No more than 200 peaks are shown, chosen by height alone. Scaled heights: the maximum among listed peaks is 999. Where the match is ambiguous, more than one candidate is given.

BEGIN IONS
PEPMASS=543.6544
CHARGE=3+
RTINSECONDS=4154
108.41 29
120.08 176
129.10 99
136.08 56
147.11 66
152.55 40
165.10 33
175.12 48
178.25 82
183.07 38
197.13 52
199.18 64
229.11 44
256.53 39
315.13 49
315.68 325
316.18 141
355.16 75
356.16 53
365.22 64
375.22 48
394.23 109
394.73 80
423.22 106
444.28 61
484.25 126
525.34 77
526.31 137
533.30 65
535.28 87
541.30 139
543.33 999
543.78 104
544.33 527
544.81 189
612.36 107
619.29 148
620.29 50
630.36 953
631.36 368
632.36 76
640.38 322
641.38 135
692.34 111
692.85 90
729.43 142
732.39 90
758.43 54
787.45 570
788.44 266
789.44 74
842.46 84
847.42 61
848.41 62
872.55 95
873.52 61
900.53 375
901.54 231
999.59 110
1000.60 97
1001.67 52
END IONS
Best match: RPTSVVFIVPGSNKK
Confidence: 99%
PTMs: none
Formula: C74H125N21O20
Calculated monoisotopic mass: 1627.9410 Da
Error: +0.2 ppm
Cleavages seen: 7 of 14
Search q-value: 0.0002
Identified fragments:
* 630.36 = y6
* 787.45 = b7
* 900.53 = b8
* 631.36 = y6+i
* 315.68 = y6²⁺
* 640.38 = b6
* 788.44 = b7+i
* 901.54 = b8+i
* 120.08 = imm F
* 729.43 = y7
* 316.18 = y6²⁺+i
* 541.30 = b5
* 641.38 = b6+i
* 484.25 = internal PGSNK
* 999.59 = b9
* 394.23 = b7²⁺
* 612.36 = y6-H2O
* 129.10 = y1-H2O
* 1000.60 = b9+i
* 394.73 = b7²⁺+i
* 632.36 = y6+2i
* 147.11 = y1
* 533.30 = y5
* 365.22 = y7²⁺
* 356.16 = internal PGSN
* 197.13 = internal VP

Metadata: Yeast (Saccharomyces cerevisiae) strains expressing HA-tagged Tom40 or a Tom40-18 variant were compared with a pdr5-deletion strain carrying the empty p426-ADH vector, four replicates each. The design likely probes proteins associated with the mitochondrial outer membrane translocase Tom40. Experimental condition: organism: Saccharomyces cerevisiae. Digestion: trypsin. Fragmentation by HCD.